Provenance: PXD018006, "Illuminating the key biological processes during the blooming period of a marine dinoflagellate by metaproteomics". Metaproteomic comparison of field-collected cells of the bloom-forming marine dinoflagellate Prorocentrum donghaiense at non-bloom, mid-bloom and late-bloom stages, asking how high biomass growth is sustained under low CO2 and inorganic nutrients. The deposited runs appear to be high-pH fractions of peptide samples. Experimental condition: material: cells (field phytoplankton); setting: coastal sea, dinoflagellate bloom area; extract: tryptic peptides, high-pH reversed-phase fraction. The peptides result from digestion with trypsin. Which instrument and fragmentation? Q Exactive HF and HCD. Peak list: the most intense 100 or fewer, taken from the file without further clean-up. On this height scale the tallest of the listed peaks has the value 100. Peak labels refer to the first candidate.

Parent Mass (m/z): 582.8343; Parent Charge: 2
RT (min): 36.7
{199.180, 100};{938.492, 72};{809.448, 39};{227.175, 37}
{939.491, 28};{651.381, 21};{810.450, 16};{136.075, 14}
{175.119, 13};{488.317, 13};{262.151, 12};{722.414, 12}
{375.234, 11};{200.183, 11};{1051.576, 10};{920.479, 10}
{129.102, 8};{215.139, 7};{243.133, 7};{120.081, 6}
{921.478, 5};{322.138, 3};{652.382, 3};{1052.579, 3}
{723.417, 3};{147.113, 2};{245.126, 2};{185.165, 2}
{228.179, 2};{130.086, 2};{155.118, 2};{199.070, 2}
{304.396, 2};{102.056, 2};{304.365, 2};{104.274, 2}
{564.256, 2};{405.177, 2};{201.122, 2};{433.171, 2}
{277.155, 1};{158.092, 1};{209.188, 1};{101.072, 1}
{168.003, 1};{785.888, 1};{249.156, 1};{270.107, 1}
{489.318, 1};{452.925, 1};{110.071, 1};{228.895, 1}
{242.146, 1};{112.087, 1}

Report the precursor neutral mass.
M = (m/z − 1.00728) × 2 = 1163.654 Da.

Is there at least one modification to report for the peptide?
Negative.

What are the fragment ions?
m/z 175.119: y1
m/z 262.151: y2
m/z 375.234: y3
m/z 488.317: y4
m/z 651.381: y5
m/z 722.414: y6
m/z 809.448: y7
m/z 938.492: y8
m/z 1051.576: y9
m/z 227.175: b2
m/z 158.092: y1-NH3
m/z 245.126: y2-NH3
m/z 920.479: y8-H2O
m/z 199.180: a2
m/z 201.122: IS internal
m/z 215.139: LE-CO internal
m/z 243.133: LE internal
m/z 277.155: YL internal
m/z 322.138: SAY internal
m/z 102.056: imm. E
m/z 112.087: imm. R-NH3
m/z 136.075: imm. Y
m/z 200.183: a2 13C
m/z 228.179: b2 13C
m/z 489.318: y4 13C
m/z 652.382: y5 13C
m/z 723.417: y6 13C
m/z 810.450: y7 13C
m/z 921.478: y8-H2O 13C
m/z 939.491: y8 13C
m/z 1052.579: y9 13C

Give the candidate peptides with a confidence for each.
- LLESAYLISR - 99%